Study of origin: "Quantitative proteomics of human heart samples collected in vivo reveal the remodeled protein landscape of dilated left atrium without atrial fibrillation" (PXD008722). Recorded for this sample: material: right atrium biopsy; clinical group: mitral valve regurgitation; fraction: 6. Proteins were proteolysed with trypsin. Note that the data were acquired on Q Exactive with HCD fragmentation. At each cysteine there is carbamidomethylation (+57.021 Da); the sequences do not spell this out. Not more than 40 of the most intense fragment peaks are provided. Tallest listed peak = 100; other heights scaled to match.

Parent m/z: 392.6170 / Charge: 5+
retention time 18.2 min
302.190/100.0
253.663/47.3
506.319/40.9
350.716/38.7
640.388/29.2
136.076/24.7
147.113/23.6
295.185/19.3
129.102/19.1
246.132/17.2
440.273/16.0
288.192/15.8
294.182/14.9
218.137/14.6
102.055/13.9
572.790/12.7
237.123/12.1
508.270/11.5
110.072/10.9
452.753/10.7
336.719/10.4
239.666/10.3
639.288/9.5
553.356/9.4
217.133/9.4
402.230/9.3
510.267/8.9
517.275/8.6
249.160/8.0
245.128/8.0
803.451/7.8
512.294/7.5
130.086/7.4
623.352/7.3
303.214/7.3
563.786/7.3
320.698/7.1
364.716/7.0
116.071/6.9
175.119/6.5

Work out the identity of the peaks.
ion	m/z
immonium E	102.055
immonium H	110.072
y1-H2O	129.102
y1-NH3	130.086
immonium Y	136.076
y1	147.113
b4^2	253.663
int VPP	294.182
b5^2	302.190
y2	303.214
y5^2	320.698
b6^2	350.716
y6^2	402.230
y3	440.273
y7^2	452.753
b4	506.319
y8-H2O^2	508.270
y8^2	517.275
y4	553.356
y9-H2O^2	572.790
y5	640.388
y6	803.451

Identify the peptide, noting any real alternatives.
HRLVPPPEETYSLHRK
Estimated confidence: secure, 99%